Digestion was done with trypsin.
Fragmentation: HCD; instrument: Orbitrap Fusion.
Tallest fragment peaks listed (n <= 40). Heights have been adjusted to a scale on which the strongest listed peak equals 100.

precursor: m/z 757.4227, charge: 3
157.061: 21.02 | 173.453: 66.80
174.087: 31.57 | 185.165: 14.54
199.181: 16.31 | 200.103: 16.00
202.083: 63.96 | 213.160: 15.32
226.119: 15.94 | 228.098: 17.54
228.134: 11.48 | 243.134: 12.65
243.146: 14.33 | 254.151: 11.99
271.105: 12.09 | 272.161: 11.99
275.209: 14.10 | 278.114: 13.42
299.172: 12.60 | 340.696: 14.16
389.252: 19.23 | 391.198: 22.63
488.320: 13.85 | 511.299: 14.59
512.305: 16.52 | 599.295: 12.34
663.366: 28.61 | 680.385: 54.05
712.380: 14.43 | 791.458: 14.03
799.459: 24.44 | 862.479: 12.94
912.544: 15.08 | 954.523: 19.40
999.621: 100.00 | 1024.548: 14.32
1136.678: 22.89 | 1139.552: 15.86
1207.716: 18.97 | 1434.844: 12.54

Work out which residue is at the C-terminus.
Lysine, K.

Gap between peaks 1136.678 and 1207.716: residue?
They sit 71.038 apart, and that matches alanine (A) (residue mass 71.037).

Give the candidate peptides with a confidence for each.
NSSSALLYNLAHPITSIVNKK (99%)

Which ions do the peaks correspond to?
275.209 y2 +KK
389.252 y3 +N
488.320 y4 +V
999.621 y9
1136.678 y10 +H
1207.716 y11 +A
1434.844 y13 +NL
799.459 y14++ +Y
912.544 y16++ +LL
202.083 b2 +NS
271.105 b3-H2O
174.087 a2
254.151 int. SAL-H2O
272.161 int. SAL
299.172 int. NLA
391.198 int. LYN
512.305 int. PITSI

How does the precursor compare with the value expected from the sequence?
The expected m/z is 757.4216, making the error +1.4 ppm.

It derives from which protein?
ABC transporter, substrate-binding protein, family 5 (HMPREF0397_0075, D5RA40), residues 146 to 166.

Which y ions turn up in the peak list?
y2, y3, y4, y9, y10, y11, y13, y14 and y16.

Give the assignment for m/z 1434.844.
m/z 1434.844 = y13; the last 13 residues (NLAHPITSIVNKK), charge 1+.